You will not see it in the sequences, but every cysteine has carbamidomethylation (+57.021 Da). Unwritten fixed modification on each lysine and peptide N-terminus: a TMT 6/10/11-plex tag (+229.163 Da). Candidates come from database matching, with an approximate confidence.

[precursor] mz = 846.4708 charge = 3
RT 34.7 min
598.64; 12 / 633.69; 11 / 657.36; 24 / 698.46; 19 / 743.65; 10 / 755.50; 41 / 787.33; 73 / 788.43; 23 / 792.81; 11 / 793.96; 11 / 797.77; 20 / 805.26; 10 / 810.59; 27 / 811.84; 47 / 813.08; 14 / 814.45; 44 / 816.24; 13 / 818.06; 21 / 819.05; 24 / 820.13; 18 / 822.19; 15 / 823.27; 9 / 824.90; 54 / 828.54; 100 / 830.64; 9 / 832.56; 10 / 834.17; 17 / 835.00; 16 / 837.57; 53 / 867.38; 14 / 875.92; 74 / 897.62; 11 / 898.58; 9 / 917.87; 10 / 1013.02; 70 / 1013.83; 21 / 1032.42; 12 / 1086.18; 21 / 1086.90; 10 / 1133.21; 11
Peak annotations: 787.33 -> y_5, 797.77 -> y_12(2+), 598.64 -> b_6(2+), 698.46 -> b_8(2+), 755.50 -> b_9(2+), 811.84 -> b_10(2+), 875.92 -> b_11(2+), 814.45 -> b_3-17, 788.43 -> y_5+i
Rank 1: EDKIHNAENIQPGEQK
Probability: 99%
Other contenders: none found
Calculated mass: 2536.3854 Da | Measured neutral mass: 2536.391 Da | Order taken from the database: E1-I4, H5-N6, A7-E8, P12-K16

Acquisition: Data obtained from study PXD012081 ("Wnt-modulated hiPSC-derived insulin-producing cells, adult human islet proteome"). Sample from Homo sapiens. Proteins were proteolysed with trypsin. MS2 spectra: CID, acquired on Orbitrap Fusion. Fragment m/z values are accurate only to about 0.5.